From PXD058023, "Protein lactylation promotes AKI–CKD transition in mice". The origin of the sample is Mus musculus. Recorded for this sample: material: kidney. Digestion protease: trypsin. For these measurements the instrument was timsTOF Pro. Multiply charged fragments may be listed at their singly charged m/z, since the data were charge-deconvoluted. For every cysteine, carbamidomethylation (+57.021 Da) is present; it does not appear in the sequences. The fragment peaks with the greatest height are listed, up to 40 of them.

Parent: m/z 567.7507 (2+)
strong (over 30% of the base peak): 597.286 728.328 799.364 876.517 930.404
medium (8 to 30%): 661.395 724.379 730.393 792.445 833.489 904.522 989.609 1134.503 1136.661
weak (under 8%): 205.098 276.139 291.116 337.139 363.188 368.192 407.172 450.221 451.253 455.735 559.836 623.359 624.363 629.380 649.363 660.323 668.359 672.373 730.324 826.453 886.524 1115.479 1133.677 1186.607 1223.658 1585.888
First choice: GFMAMFSSEK
Certainty: very high
Molecular formula: C50H75N11O15S2
Precursor error: -1.5 ppm
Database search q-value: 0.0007
Protein match: Cubilin (Cubn, Q9JLB4)
Organism: Mus musculus
Measured neutral mass: 1133.487 Da
Stretches of unproven order: G1-F2, S8-K10
What each peak is: y(3) = 363.188; y(4) = 450.221; y(5) = 597.286; y(6) = 728.328; y(7) = 799.364; y(8) = 930.404; b(2) = 205.098; b(4) = 407.172